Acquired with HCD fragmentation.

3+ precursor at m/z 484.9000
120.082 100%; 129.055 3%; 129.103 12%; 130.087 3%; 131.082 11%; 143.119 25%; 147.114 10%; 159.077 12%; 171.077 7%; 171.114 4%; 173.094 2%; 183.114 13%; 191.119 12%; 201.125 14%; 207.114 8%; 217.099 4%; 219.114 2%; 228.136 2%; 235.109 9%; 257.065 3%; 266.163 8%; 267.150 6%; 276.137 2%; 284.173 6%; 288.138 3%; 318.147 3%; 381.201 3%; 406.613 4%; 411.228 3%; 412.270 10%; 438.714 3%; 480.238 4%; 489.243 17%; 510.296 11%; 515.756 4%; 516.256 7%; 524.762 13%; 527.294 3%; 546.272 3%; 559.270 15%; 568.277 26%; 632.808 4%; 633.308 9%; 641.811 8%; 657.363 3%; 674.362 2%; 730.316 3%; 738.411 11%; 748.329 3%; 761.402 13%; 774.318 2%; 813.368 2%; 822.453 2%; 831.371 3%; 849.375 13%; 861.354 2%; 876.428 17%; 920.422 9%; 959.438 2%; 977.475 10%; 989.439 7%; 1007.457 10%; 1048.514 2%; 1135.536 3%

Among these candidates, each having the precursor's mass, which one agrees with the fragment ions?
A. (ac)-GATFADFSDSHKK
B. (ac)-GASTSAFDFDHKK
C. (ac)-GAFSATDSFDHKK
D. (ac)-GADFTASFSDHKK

It's C: (ac)-GAFSATDSFDHKK.

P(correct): 95%
Not ruled out: (ac)-GAFSATDSFDKHK (prob. 5%)
Peak assignments (top candidate): 120.082 -> Imm-F, 129.103 -> y1-H2O+, 130.087 -> y1-NH3+, 131.082 -> int(SA-CO), 147.114 -> y1+, 159.077 -> int(SA), 171.077 -> b2+, 173.094 -> int(AT), 191.119 -> int(AF-CO), 207.114 -> int(FS-CO), 217.099 -> int(FS-H2O), 219.114 -> int(AF), 235.109 -> int(FS), 266.163 -> int(HK), 318.147 -> b3+, 381.201 -> y6++, 412.270 -> y3+, 438.714 -> y7++, 480.238 -> y8-H2O++, 489.243 -> y8++, 515.756 -> y9-H2O++, 524.762 -> y9++, 527.294 -> y4+, 559.270 -> y10-H2O++, 568.277 -> y10++, 632.808 -> y11-H2O++, 641.811 -> y11++, 674.362 -> y5+, 761.402 -> y6+, 876.428 -> y7+, 977.475 -> y8+, 1048.514 -> y9+, 1135.536 -> y10+